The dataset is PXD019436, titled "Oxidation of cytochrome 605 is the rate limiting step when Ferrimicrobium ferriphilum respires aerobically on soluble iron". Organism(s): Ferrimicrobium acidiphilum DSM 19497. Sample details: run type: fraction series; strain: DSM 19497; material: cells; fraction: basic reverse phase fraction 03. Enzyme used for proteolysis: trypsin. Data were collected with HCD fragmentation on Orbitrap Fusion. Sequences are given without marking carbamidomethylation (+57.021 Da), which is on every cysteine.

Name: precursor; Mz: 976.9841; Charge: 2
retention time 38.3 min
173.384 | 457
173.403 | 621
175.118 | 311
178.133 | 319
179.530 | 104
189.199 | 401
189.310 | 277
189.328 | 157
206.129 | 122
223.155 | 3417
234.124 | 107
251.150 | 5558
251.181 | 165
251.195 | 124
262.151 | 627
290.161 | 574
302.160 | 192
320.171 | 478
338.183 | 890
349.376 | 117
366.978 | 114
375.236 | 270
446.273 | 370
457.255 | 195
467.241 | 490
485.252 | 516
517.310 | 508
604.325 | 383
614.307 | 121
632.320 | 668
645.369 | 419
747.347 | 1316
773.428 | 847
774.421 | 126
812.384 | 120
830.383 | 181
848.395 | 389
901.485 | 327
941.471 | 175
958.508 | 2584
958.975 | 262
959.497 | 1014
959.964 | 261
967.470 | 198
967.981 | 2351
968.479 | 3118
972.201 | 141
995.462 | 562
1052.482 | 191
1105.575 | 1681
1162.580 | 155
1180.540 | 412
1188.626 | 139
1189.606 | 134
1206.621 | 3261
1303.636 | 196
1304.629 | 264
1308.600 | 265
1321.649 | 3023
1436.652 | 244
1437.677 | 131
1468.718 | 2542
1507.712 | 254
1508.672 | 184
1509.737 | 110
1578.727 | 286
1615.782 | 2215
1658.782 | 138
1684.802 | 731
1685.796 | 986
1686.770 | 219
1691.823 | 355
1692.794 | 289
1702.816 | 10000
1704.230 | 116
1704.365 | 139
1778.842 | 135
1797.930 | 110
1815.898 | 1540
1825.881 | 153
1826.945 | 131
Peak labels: y1 +R at 175.118 | y2 +S at 262.151 | y3 +I at 375.236 | y4 +A at 446.273 | y5 +A at 517.310 | y6 +Q at 645.369 | y7 +Q at 773.428 | y8 +Q at 901.485 | y9 +G at 958.508 | y10 +F at 1105.575 | y11 +T at 1206.621 | y12 +D at 1321.649 | y13 +F at 1468.718 | y14 +F at 1615.782 | y15 +S at 1702.816 | y16 +L at 1815.898 | b2 +HL at 251.150 | b3 +S at 338.183 | b4 +F at 485.252 | b5 +F at 632.320 | b6 +D at 747.347 | b7 +T at 848.395 | b8 +F at 995.462 | b9 +G at 1052.482 | b10 +Q at 1180.540 | b11 +Q at 1308.600 | b12 +Q at 1436.652 | b13 +A at 1507.712 | b14 +A at 1578.727 | b15 +I at 1691.823 | b16 +S at 1778.842 | y9-17 at 941.471 | y11-18 at 1188.626 | y11-17 at 1189.606 | y12-18 at 1303.636 | y12-17 at 1304.629 | y15-18 at 1684.802 | y15-17 at 1685.796 | b3-18 at 320.171 | b4-18 at 467.241 | b5-18 at 614.307 | b7-18 at 830.383 | a2 at 223.155 | a4 at 457.255 | a5 at 604.325 | a8 at 967.470 | precursor-18^2+ at 967.981 | precursor-17^2+ at 968.479
Candidate: HLSFFDTFGQQQAAISR
Certainty: 99%
Modified residues: none
Monoisotopic mass: 1951.9541 Da
Backbone bonds with an ion: 16 of 16
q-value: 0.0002
Protein: Endolytic murein transglycosylase (mltG, A0A0D8FXI7)
Position in protein: 314-330
Species: Ferrimicrobium acidiphilum
Order not shown by the fragments: none